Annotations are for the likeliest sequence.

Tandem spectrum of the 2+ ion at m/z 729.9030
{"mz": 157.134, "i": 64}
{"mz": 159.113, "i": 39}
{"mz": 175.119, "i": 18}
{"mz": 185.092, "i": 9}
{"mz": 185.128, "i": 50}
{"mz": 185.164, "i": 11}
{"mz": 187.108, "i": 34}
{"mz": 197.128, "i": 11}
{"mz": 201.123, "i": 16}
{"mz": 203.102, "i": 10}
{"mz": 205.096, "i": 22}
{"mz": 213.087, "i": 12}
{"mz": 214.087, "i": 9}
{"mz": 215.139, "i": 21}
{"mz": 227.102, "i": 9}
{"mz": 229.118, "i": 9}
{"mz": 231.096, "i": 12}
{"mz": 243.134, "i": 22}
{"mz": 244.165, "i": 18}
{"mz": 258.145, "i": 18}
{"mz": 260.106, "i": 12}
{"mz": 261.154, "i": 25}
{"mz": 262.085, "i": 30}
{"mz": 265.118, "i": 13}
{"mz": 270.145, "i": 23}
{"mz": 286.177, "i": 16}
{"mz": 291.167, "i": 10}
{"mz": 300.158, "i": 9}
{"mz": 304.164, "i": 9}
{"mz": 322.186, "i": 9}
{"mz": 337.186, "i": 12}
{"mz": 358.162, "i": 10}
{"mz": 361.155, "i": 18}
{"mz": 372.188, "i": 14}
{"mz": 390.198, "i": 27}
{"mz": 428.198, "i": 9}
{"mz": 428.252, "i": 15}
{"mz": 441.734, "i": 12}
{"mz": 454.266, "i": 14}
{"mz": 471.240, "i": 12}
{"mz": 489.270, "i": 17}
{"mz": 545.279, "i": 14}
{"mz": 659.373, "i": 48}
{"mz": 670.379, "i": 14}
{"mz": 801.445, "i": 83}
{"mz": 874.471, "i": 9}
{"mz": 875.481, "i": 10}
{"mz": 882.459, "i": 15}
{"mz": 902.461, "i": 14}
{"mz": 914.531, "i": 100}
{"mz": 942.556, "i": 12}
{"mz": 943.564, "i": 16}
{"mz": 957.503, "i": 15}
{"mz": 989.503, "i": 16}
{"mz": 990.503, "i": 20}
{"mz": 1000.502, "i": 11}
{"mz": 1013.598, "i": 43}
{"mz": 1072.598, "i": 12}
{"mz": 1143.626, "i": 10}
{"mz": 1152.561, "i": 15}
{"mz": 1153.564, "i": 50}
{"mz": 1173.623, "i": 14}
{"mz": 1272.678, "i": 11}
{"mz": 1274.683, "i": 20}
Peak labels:
| m/z | ion |
|---|---|
| 261.154 | y3 +GGK |
| 390.198 | y4 +E |
| 489.270 | y5 +V |
| 659.373 | y7 +GL |
| 801.445 | y9 +AA |
| 914.531 | y10 +L |
| 1013.598 | y11 +V |
| 1173.623 | y12 +C(cam) |
| 1274.683 | y13 +T |
| 185.128 | b2 +AI |
| 286.177 | b3 +T |
| 545.279 | b5 +C(cam)V |
| 187.108 | y2-NH3 |
| 372.188 | y4-H2O |
| 428.198 | b4-H2O |
| 157.134 | a2 |
| 197.128 | int(IT-H2O) |
| 201.123 | int(VE-CO) |
| 215.139 | int(IT) |
| 229.118 | int(VE) |
| 260.106 | int(C(cam)V) |
| 262.085 | int(TC(cam)) |
| 361.155 | int(TC(cam)V) |
Rank 1: AITC(cam)VLAAGLVEGGK - 99%
Modified residues: carbamidomethylation on C4 | Chemical formula: C63H111N17O20S | Calculated mass: 1457.7912 Da | Intensity explained: 53% | Cleavages seen: 9 of 14 | Source protein: Elongation factor Tu (tufA, O66429) | Protein positions: 31-45 | Observed mass: 1457.791 Da | Cleavage: one end was not made by the enzyme | Order not shown by the fragments: A1-I2, G9-L10, G13-K15

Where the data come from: Organism: Aquifex aeolicus. Sample details: strain: VF5; material: cells; medium: SME mineral medium with thiosulfate under H2/CO2; time: late exponential phase; extract: total protein extract (5% SDS), S-Trap digestion. Proteins were subjected to digestion with trypsin. The measurements used Q Exactive as the mass spectrometer and HCD for fragmentation.